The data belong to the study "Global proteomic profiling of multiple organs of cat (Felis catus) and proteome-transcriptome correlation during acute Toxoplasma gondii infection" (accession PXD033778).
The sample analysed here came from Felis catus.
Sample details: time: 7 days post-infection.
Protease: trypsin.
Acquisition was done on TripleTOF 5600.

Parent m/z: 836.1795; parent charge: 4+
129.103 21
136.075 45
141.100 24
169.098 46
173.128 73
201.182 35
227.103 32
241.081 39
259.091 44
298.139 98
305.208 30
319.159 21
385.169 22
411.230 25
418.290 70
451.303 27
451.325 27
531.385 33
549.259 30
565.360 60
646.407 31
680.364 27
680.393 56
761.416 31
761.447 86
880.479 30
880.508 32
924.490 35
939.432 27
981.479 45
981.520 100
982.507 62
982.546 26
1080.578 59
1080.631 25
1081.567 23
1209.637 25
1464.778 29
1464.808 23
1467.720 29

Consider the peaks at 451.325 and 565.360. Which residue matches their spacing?
The residue mass of asparagine (N) is 114.043, which matches the gap of 114.035.

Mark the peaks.
ion	m/z
y1 +K[iTRAQ8plex]	451.325
y2 +N	565.360
y3 +D	680.393
y5 +TV	880.508
y7 +SL	1080.631
y11	1464.778
b1 +[iTRAQ8plex]-L	418.290
b2 +I	531.385
b3 +D	646.407
b4 +D	761.447
b5 +Y	924.490
b6 +G	981.520
b7 +V	1080.578
b8 +E	1209.637
b10 +EE	1467.720
y14-H2O(2+)	880.479
internal PA	169.098
internal EP	227.103
internal EE-H2O	241.081
internal EE	259.091
internal EPA	298.139
imm. Y	136.075

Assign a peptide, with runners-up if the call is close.
[iTRAQ8plex]-LIDDYGVEEEPAELPEGTSLTVDNK[iTRAQ8plex]
Estimated confidence: 99%

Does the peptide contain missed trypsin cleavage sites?
No missed sites.